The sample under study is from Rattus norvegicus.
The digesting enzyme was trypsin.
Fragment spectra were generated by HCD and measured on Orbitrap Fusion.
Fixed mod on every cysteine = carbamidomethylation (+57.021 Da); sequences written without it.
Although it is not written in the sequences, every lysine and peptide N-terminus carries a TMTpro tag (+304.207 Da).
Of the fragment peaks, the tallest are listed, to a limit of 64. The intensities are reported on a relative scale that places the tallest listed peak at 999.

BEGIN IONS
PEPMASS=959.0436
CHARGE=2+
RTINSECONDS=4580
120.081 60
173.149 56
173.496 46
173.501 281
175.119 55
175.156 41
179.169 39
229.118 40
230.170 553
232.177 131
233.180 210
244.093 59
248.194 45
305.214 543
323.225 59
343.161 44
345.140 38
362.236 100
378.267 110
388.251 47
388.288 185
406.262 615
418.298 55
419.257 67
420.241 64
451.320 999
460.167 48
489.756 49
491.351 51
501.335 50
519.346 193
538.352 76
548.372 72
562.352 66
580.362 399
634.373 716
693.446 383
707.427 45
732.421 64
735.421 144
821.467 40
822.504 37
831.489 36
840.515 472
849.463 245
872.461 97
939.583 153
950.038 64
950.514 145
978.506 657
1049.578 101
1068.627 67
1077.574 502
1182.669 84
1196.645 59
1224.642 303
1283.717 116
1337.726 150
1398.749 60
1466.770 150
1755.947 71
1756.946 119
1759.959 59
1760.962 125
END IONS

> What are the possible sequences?
- TLDTNEVFLEK - near certain

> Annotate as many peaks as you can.
120.081 -> F immonium | 229.118 -> internal LD | 244.093 -> internal NE | 305.214 -> tag ion | 343.161 -> internal NEV | 345.140 -> internal TNE | 378.267 -> a1 | 406.262 -> b1 | 451.320 -> y1 | 460.167 -> internal DTNE | 491.351 -> a2 | 501.335 -> b2-H2O | 519.346 -> b2 | 562.352 -> y2-H2O | 580.362 -> y2 | 634.373 -> b3 | 693.446 -> y3 | 707.427 -> a4 | 735.421 -> b4 | 821.467 -> a5 | 822.504 -> y4-H2O | 840.515 -> y4 | 849.463 -> b5 | 939.583 -> y5 | 950.038 -> parent-H2O++ | 950.514 -> a6 | 978.506 -> b6 | 1049.578 -> a7 | 1068.627 -> y6 | 1077.574 -> b7 | 1182.669 -> y7 | 1196.645 -> a8 | 1224.642 -> b8 | 1283.717 -> y8 | 1337.726 -> b9 | 1398.749 -> y9 | 1466.770 -> b10

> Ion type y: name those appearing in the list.
y1, y2, y3, y4, y5, y6, y7, y8 and y9.

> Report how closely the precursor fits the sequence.
The theoretical value, m/z 959.0449, yields a relative error of -1.3 ppm.